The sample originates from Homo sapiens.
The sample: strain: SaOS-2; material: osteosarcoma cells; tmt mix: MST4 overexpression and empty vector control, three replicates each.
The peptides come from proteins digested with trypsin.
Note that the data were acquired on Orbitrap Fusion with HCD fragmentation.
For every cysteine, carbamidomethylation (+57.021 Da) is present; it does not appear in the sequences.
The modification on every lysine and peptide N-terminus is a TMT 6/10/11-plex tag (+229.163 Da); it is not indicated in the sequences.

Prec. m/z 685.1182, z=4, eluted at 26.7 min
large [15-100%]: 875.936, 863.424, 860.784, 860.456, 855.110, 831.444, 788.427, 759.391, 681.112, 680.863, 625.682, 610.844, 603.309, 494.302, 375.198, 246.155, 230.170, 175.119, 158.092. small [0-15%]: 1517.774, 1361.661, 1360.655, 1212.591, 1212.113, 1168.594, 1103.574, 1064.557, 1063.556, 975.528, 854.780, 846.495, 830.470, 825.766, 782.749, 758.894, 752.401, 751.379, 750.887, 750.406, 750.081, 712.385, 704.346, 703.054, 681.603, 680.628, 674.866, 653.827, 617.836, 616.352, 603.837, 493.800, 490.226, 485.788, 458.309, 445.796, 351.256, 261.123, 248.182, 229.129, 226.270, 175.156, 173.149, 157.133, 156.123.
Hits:
1. KREDCSPADKPYIDEAR (confidence 99%)
Modified residues: only the fixed ones; Calculated monoisotopic mass: 2736.4473 Da; Mass error: -1.3 ppm; Backbone bonds with an ion: 9 of 16; Protein: Carboxymethylenebutenolidase homolog (CMBL, Q96DG6); Protein positions: 218-234; Order not shown by the fragments: K1-D4, C5-S6, P7-D9, P11-Y12
Assigned peaks:
- 158.092: y1-NH3
- 175.119: y1
- 229.129: y2-NH3
- 230.170: intact tag
- 246.155: y2
- 261.123: internal-PY
- 375.198: y3
- 485.788: b4-NH3^2
- 490.226: y4
- 494.302: b4^2
- 603.309: y5
- 610.844: y8^2
- 617.836: b6^2
- 625.682: b10^3
- 680.863: precursor-NH3^4
- 681.112: precursor-NH3^4+i
- 712.385: b12^3
- 750.081: b13^3
- 752.401: y11^2
- 759.391: b9^2
- 788.427: b14^3
- 831.444: b15^3
- 855.110: b16^3
- 863.424: y7
- 875.936: y13^2
- 1517.774: b9